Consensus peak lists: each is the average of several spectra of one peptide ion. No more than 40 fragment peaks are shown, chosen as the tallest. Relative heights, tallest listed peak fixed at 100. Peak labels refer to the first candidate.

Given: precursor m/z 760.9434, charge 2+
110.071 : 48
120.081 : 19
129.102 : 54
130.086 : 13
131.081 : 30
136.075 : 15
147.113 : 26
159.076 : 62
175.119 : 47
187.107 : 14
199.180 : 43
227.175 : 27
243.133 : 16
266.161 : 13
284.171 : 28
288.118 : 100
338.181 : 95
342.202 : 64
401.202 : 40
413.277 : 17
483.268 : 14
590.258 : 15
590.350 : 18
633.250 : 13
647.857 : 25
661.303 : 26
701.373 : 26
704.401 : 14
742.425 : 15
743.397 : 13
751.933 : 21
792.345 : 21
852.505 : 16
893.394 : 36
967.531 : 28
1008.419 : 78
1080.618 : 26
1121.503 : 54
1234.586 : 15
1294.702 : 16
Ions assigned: 147.113 is y1+ +K, 284.171 is y2+ +H, 483.268 is y4+ +AQ, 852.505 is y7+ +KQL, 967.531 is y8+ +D, 1080.618 is y9+ +L, 590.350 is y10++ +V, 1294.702 is y11+ +D, 647.857 is y11++, 704.401 is y12++ +L, 227.175 is b2+ +LL, 342.202 is b3+ +D, 129.102 is y1-H2O+, 130.086 is y1-NH3+, 266.161 is y2-H2O+, 199.180 is a2+, 751.933 is precursor-H2O++, 110.071 is immonium H
Putative IDs:
1. LLDVLDKQLAQHK | 99%
Formula: C68H117N19O20 | Calculated mass: 1519.8722 Da | Share of listed intensity explained: 39% | Bonds covered: 9 of 12 | Protein: Disulfide-bond oxidoreductase YghU (yghU, Q46845) | Stretches of unproven order: K7-L9, A10-Q11

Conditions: The biological material was derived from Escherichia coli. Precursors were fragmented using HCD.